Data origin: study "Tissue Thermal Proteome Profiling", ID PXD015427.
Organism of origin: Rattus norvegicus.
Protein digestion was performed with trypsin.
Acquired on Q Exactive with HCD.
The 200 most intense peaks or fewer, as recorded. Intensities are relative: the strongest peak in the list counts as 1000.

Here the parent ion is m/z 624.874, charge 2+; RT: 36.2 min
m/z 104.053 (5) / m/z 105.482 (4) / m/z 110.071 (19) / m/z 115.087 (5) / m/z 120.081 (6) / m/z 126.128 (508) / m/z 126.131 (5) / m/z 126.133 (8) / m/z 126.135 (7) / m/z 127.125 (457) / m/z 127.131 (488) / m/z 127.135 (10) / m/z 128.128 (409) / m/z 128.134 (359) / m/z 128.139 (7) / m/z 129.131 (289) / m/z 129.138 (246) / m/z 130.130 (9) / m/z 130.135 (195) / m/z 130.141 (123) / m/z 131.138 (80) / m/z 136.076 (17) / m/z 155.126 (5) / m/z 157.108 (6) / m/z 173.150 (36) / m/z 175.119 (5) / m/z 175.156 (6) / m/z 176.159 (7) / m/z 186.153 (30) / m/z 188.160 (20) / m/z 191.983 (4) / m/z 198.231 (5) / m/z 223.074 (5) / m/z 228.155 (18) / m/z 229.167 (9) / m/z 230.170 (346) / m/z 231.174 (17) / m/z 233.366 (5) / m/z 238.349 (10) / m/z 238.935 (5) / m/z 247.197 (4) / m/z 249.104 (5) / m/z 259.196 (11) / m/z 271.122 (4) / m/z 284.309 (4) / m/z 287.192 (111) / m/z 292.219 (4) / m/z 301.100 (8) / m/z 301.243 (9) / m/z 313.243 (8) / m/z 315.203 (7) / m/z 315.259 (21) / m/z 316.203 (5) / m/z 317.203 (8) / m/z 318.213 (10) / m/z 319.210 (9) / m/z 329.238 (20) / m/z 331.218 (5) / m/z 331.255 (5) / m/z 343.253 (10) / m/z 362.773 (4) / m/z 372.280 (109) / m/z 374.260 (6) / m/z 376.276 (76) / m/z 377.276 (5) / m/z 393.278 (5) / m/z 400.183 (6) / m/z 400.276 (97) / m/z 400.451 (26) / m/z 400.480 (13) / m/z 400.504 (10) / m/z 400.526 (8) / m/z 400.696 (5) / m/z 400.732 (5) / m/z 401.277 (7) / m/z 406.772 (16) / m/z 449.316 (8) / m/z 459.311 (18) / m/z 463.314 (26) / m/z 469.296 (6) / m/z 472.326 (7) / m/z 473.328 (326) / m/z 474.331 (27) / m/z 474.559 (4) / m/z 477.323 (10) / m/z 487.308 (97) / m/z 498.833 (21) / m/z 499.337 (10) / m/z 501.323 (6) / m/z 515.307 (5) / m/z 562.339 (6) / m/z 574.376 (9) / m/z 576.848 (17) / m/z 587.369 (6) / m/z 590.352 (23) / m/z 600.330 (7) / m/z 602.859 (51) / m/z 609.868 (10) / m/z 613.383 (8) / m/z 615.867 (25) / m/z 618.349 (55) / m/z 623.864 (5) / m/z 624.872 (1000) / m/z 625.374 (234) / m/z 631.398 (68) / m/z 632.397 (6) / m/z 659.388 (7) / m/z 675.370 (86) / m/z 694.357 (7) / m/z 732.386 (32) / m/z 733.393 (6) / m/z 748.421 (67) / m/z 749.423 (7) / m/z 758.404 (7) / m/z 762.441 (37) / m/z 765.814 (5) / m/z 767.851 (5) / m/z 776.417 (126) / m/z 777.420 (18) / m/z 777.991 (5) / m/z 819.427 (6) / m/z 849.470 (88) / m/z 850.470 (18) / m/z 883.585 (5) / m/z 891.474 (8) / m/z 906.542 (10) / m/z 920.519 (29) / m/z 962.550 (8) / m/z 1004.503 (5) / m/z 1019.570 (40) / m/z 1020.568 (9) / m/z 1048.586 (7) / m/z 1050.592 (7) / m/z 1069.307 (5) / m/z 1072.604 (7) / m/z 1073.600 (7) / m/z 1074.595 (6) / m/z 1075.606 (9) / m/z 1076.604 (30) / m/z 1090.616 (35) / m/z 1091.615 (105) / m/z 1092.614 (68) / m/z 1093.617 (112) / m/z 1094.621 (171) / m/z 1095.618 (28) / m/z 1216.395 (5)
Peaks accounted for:
y1+	376.276
y2+	473.328
y3+	574.376
y4+	631.398
y5+	762.441
y6+	849.470
y7+	962.550
b1+	287.192
b2+	400.276
b3+	487.308
b4+	618.349
b5+	675.370
b6+	776.417
y4-H2O+	613.383
b3-H2O+	469.296
b6-H2O+	758.404
a1+	259.196
a2+	372.280
a3+	459.311
a4+	590.352
a6+	748.421
parent-H2O++	615.867
parent++	624.872
immonium M	104.053
cleaved tag	230.170
tag reporter	126.128
tag reporter	126.131
tag reporter	126.133
tag reporter	126.135
tag reporter	127.125
tag reporter	127.131
tag reporter	127.135
tag reporter	128.128
tag reporter	128.134
tag reporter	128.139
tag reporter	129.131
tag reporter	129.138
tag reporter	130.130
tag reporter	130.135
tag reporter	130.141
tag reporter	131.138
cleaved tag M+1	231.174
y1+ M+1	377.276
y2+ M+1	474.331
parent++ M+1	625.374
y4+ M+1	632.397
a6+ M+1	749.423
b6+ M+1	777.420
y6+ M+1	850.470
Ranked matches:
  (+229.16)-GISMGTPK(+229.16) 0.99
Modifications: a TMT 6/10/11-plex tag on the N-terminus and a TMT 6/10/11-plex tag on K8
Elemental formula: C49[13C]8H99N11[15N]2O15S
Cleavages seen: 7 of 7
Precursor neutral mass: 1247.733 Da